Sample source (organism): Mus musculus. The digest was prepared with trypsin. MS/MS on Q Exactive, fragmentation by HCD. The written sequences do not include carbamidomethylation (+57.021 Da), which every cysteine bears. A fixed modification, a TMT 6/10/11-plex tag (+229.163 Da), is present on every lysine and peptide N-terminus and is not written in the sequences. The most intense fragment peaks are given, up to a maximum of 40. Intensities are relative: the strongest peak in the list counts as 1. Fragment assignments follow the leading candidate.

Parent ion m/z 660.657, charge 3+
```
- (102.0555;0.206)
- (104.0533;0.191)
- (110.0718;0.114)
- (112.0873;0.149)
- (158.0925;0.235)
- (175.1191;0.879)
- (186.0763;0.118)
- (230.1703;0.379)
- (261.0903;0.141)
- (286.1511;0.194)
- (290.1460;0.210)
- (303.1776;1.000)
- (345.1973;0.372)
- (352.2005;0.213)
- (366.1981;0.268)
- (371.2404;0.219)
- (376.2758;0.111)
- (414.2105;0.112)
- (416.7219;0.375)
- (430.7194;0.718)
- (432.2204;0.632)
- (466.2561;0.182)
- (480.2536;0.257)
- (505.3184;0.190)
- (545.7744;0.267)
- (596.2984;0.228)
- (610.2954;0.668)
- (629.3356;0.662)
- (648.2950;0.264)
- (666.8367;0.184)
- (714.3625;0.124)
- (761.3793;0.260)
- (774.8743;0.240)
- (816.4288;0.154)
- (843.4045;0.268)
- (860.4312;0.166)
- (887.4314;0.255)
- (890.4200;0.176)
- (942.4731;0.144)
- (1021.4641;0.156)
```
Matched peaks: 175.1191 (y1), 303.1776 (y2), 432.2204 (y3), 648.2950 (y5), 761.3793 (y6), 890.4200 (y7), 1021.4641 (y8), 345.1973 (b1), 366.1981 (b4++), 860.4312 (b5), 430.7194 (b5++), 480.2536 (b6++), 545.7744 (b7++), 610.2954 (b8++), 666.8367 (b9++), 774.8743 (b11++), 158.0925 (y1-NH3), 286.1511 (y2-NH3), 414.2105 (y3-H2O), 714.3625 (b4-NH3), 843.4045 (b5-NH3), 942.4731 (b6-NH3), 261.0903 (internal ME), 102.0555 (imm(E)), 104.0533 (imm(M)), 112.0873 (imm(R-NH3)), 230.1703 (tag ion)
Best hit: DRTEEVMELTDEQR, 99%
PTMs: only the fixed ones; Formula: C77[13C]4H135N22[15N]O32S; Monoisotopic mass: 1978.9469 Da; Matched intensity: 74%; Cleavages seen: 10 of 13; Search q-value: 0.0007; Observed mass: 1978.949 Da; Residues whose order the peaks leave open: R2-E4, T10-D11